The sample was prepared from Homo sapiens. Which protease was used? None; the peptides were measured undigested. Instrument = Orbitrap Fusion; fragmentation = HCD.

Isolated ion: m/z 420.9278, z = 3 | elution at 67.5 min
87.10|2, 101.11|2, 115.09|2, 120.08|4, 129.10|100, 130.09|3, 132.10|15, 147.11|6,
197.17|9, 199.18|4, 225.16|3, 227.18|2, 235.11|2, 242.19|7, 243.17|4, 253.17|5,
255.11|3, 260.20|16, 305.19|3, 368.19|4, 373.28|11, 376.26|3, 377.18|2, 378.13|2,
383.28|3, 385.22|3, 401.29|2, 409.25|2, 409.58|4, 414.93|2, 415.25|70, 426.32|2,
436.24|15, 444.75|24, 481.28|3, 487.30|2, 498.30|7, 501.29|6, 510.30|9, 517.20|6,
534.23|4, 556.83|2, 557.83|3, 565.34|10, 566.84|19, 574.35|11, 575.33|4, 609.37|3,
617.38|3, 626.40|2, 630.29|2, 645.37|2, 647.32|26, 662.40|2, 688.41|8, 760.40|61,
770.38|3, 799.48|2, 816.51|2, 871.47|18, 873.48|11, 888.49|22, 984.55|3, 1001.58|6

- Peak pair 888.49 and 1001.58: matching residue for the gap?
  A difference of 113.09 is observed; it matches leucine or isoleucine (L/I), residue mass 113.08.

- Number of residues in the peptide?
  It contains 10 residues.

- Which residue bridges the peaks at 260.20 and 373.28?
  The residue matching the gap of 113.08 is leucine or isoleucine (L/I), residue mass 113.08.

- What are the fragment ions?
  y1 +L	132.10
y2 +K	260.20
y3 +I	373.28
y8++	510.30
y9++ +L	566.84
b2 +KL	242.19
b5 +LRD	626.40
b7 +FD	888.49
b7++	444.75
b8 +I	1001.58
b8++	501.29
b9++ +K	565.34
y2-NH3	243.17
y9-H2O++	557.83
b2-NH3	225.16
b5-NH3	609.37
b5-NH3++	305.19
b7-NH3	871.47
b7-NH3++	436.24
b8-NH3	984.55
b9-NH3++	556.83
a1	101.11
prec-H2O+++	414.93
prec-NH3+++	415.25
int LL-CO	199.18
int LL	227.18
int DFD	378.13
int LLR	383.28
int LRD	385.22
int LLRD	498.30
int RDFD	534.23
imm(F)	120.08

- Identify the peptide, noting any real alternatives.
  KLLRDFDIKL, confident, 99%

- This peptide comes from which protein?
  Bifunctional 3'-5' exonuclease/ATP-dependent helicase WRN (WRN, Q14191), residues 146 to 155.

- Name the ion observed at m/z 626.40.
  You are looking at b5 at m/z 626.40, which corresponds to the first 5 residues (KLLRD), charge 1+.